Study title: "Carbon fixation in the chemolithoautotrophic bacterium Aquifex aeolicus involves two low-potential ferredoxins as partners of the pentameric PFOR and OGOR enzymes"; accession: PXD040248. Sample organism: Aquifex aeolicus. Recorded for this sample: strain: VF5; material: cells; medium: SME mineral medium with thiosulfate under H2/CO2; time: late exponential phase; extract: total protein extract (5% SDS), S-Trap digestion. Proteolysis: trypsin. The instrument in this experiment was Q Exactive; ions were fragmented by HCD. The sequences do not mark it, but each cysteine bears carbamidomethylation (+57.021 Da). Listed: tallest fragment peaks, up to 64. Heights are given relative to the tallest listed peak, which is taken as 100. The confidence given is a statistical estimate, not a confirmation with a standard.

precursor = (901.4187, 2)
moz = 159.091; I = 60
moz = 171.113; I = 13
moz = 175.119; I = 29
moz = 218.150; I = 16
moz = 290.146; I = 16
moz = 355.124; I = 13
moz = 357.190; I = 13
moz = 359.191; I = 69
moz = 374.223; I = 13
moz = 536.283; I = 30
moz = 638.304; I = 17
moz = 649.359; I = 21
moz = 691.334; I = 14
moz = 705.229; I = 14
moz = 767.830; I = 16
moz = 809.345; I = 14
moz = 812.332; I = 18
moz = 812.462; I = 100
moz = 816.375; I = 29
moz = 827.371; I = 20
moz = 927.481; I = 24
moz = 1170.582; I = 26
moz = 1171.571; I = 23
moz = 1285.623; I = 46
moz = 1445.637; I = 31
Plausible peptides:
1. AVWCDGWDPTRVPDK [high]
Mods: only the fixed ones
Formula: C80H116N22O24S
Calculated monoisotopic mass: 1800.8254 Da
Precursor mass error: -1.4 ppm
Explained intensity: 60%
From protein: DUF2267 domain-containing protein (aq_888, O67038)
Protein's organism: Aquifex aeolicus
Ions assigned:
  812.462 y7
  359.191 y3
  159.091 immonium W
  1285.623 y11
  1445.637 y12
  816.375 y13^2
  1170.582 y10
  927.481 y8
  171.113 b2
  357.190 b3